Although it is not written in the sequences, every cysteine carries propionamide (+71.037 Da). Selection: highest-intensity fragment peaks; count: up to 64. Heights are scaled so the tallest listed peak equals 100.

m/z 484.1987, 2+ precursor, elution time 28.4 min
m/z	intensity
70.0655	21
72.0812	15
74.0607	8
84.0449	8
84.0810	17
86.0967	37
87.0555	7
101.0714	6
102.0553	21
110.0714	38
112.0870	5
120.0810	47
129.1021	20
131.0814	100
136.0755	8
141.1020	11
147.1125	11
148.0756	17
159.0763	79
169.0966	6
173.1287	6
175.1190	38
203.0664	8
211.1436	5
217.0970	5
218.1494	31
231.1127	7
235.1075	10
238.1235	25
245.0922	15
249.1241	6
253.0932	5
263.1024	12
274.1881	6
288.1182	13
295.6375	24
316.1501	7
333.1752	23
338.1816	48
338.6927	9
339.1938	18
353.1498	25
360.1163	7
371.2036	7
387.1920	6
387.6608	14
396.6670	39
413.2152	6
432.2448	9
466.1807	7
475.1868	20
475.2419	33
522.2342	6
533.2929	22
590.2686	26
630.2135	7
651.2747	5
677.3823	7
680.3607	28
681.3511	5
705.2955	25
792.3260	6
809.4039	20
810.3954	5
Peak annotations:
175.1190 → y1
338.1816 → y2
475.2419 → y3
590.2686 → y4
295.6375 → y4 2+
705.2955 → y5
353.1498 → y5 2+
792.3260 → y6
396.6670 → y6 2+
263.1024 → b2
630.2135 → b5
387.6608 → y6-H2O 2+
245.0922 → b2-H2O
360.1163 → b3-H2O
148.0756 → a1
235.1075 → a2
203.0664 → internal-SD
253.0932 → internal-DH
110.0714 → immonium H
112.0870 → immonium R-NH3
120.0810 → immonium F
136.0755 → immonium Y
Peptide: (fo)-FSDDHYR
P(correct): 90%
Modified residues: formylation on the N-terminus | Precursor mass error: -0.3 ppm | Intensity explained: 40% | Backbone bonds with an ion: 6 of 6 | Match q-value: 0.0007 | Taxon: Bos taurus | Order taken from the database: none

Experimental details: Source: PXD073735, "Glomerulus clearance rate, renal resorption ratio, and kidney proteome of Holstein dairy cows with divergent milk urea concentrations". Sample origin: Bos taurus. The sample: strain: German Holstein; material: kidney cortex and medulla; medium: total mixed ration, 15% crude protein. Enzymatic digestion was performed using trypsin. Source instrument: Q Exactive HF.